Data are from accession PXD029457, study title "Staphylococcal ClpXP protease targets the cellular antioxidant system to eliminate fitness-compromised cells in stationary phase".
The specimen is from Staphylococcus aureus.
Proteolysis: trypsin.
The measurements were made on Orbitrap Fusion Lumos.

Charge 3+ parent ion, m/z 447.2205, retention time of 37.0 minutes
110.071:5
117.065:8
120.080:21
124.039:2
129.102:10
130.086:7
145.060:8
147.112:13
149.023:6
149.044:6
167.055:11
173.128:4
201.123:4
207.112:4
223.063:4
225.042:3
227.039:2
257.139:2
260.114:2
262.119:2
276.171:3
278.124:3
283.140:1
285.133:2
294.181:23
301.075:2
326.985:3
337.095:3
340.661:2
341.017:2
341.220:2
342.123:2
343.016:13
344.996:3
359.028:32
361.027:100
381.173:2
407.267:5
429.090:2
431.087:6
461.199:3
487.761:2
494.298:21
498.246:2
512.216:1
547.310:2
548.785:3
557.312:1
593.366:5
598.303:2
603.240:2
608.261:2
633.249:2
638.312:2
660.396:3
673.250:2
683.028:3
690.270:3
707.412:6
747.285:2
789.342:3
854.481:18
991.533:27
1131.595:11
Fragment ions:
y1	147.112
y2	294.181
y3	407.267
y4	494.298
y5	593.366
y6	707.412
y7	854.481
y8	991.533
y10++	598.303
b2	145.060
b6	633.249
b7	747.285
y1-H2O	129.102
y1-NH3	130.086
y2-H2O	276.171
y8-NH3++	487.761
y10-CH4SO	1131.595
a2	117.065
internal GM(+15.99)H	342.123
internal HFNV	498.246
Imm-H	110.071
Imm-F	120.080
Candidates, best first:
- GSGM(+15.99)HFNVSLFK, probability 99%
Mods: oxidation on M4
Formula: C60H90N16O17S
Precursor error: +0.5 ppm
Backbone bonds with an ion: 9 of 11
Residues the ladder does not order: G1-S2, G3-M4